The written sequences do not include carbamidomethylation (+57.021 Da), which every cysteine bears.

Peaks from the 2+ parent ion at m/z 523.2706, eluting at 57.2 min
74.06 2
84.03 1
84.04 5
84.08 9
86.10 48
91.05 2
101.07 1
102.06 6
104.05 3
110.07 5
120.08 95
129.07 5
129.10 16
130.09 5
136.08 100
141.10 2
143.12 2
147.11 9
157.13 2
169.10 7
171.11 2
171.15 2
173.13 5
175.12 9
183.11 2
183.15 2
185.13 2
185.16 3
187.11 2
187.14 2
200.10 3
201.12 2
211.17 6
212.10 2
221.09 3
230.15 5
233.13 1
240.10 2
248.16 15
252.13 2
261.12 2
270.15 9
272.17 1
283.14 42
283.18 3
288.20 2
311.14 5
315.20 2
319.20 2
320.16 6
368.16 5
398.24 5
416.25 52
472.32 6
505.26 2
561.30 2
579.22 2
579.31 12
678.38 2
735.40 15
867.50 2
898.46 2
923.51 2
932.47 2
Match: FYGVYPATK [confident, 99%]
Modifications: none
Intensity explained: 74%
Backbone bonds with an ion: 8 of 8
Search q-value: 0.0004
Order taken from the database: none
Ions assigned: 147.11 [y1], 248.16 [y2], 319.20 [y3], 416.25 [y4], 579.31 [y5], 678.38 [y6], 735.40 [y7], 898.46 [y8], 311.14 [b2], 368.16 [b3], 129.10 [y1-H2O], 130.09 [y1-NH3], 230.15 [y2-H2O], 398.24 [y4-H2O], 561.30 [y5-H2O], 283.14 [a2], 141.10 [internal-PA-CO], 169.10 [internal-PA], 221.09 [internal-YG], 233.13 [internal-YP-CO], 252.13 [internal-PAT-H2O], 261.12 [internal-YP], 270.15 [internal-PAT], 320.16 [internal-YGV], 74.06 [imm(T)], 84.08 [imm(K-NH3)], 120.08 [imm(F)], 136.08 [imm(Y)]

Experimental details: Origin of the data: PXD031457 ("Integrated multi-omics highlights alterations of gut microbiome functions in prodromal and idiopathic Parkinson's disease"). Sample details: organism: human gut metagenome; material: feces. Peptides were generated by digestion with trypsin. For these measurements the instrument was Q Exactive HF.